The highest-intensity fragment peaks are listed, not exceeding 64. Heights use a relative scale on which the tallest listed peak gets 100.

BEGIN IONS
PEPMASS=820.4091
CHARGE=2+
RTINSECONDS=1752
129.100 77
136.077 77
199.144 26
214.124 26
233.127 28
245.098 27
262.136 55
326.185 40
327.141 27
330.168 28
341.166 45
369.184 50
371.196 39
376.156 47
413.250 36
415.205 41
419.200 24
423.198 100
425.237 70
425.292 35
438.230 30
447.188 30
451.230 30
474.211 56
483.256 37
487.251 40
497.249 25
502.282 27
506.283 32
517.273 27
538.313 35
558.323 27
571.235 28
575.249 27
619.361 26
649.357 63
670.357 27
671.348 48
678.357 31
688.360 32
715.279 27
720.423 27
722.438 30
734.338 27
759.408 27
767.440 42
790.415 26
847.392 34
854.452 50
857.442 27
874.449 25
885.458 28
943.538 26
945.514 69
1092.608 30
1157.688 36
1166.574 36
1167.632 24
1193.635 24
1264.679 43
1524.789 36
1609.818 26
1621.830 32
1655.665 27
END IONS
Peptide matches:
- DPYATFVKMLPDKD: 85%
Modifications: none
Elemental formula: C75H114N16O23S
Calculated mass: 1638.7963 Da
Explained intensity: 23%
Bond coverage: 6 of 13
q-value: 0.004
Protein match: Cofilin-1 (CFL1, P23528)
Location: 66-79
Neutral mass: 1638.804 Da
Order not shown by the fragments: P2-Y3, T5-F6, V7-L10, P11-D12, K13-D14
Fragment annotation: 262.14 [y2], 474.21 [y4], 945.51 [y8], 1193.64 [y10], 1264.68 [y11], 1524.79 [y13], 376.16 [b3], 447.19 [b4], 1166.57 [b10], 415.21 [y7-NH3(2+)], 506.28 [int. FVKM], 136.08 [immonium Y]

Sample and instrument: The biological material was derived from Homo sapiens. Sample details: run type: fraction series; strain: IHW09013; material: HLA-homozygous B lymphoblastoid cells; medium: RPMI with 15% fetal bovine serum and sodium pyruvate; extract: HLA-DQ-bound peptides (SPVL3 antibody affinity eluate); fraction: RP-HPLC fraction 23. Enzyme field: none; sample not digested. Instrument: TripleTOF 5600.